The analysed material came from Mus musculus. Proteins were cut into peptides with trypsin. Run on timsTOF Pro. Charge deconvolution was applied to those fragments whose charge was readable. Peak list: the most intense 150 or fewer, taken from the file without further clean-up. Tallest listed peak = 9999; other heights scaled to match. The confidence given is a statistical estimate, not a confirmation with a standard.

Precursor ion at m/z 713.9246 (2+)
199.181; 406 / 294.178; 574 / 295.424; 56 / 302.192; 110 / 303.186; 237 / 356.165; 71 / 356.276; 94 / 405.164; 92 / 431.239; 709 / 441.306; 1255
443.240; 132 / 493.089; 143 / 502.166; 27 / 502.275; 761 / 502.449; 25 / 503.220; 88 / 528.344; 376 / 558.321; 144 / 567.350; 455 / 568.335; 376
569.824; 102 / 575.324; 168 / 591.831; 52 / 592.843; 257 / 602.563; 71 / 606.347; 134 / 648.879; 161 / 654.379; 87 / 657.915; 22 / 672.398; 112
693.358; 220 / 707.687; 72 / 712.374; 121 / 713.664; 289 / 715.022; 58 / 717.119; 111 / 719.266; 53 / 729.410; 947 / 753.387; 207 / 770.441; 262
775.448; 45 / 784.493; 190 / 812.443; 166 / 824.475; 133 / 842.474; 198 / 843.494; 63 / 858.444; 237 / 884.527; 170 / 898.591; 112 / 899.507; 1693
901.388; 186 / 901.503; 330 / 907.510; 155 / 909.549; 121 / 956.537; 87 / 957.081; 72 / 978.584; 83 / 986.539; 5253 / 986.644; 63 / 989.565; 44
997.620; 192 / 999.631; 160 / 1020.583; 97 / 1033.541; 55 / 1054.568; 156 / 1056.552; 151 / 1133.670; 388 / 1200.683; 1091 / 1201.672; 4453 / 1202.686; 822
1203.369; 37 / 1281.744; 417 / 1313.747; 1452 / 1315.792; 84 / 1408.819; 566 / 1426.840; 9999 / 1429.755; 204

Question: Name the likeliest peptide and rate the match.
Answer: IIK[hydroxyisobutyryl]SGLNIAHFK
Certainty: 0.90
Other possibilities: none close

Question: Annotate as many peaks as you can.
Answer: 199.181 is a2, 294.178 is y2, 431.239 is y3, 441.306 is b3, 502.275 is y4, 528.344 is b4, 558.321 is b10-H2O^2+, 567.350 is b5-H2O, 568.335 is b5-NH3, 591.831 is y10-H2O^2+, 648.879 is y11-NH3^2+, 729.410 is y6, 842.474 is y7, 899.507 is y8, 978.584 is b9-H2O, 986.539 is y9, 1133.670 is b10, 1200.683 is y10, 1313.747 is y11, 1426.840 is precursor

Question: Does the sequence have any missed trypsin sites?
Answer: No missed sites.